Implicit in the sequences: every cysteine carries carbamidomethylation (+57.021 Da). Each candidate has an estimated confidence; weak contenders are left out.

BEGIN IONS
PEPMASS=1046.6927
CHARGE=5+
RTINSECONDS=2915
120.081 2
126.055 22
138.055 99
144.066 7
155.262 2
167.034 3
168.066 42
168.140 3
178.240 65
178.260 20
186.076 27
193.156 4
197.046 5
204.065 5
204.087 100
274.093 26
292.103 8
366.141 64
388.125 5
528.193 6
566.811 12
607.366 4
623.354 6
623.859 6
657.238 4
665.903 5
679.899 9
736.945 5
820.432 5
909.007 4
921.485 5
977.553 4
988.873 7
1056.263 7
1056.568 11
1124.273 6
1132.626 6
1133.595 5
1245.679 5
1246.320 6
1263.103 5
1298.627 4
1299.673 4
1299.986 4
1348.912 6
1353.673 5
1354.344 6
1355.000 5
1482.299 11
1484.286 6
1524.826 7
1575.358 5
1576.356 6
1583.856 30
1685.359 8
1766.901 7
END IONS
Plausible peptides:
1. LSLHRPALEDLLLGSEANLTCTLTGLR plus an N-glycan near 2264 Da; its composition is open, taking the precursor as the M+2 isotope peak (90%)
Labelled peaks:
m/z 204.087: oxonium HexNAc
m/z 138.055: oxonium HexNAc fragment
m/z 366.141: oxonium HexHexNAc
m/z 168.066: oxonium HexNAc-2H2O
m/z 1583.856: Y1++
m/z 186.076: oxonium HexNAc-H2O
m/z 566.811: b10++
m/z 1482.299: Y0++
m/z 679.899: b12++
m/z 1685.359: Y2++
m/z 144.066: oxonium HexNAc fragment
m/z 1132.626: b10+
m/z 623.859: b11++ iso1
m/z 623.354: b11++
m/z 528.193: oxonium Hex2HexNAc
m/z 1245.679: b11+
m/z 820.432: y7+
m/z 921.485: y8+
m/z 607.366: b5+

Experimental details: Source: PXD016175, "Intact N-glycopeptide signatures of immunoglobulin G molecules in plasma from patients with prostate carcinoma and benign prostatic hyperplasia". Sampled organism(s): Homo sapiens. Sample details: material: blood plasma, purified IgG; clinical group: prostate carcinoma; extract: HILIC N-glycopeptide enrichment. Digestion: trypsin. Fragmentation by HCD; spectra measured on Orbitrap Fusion Lumos.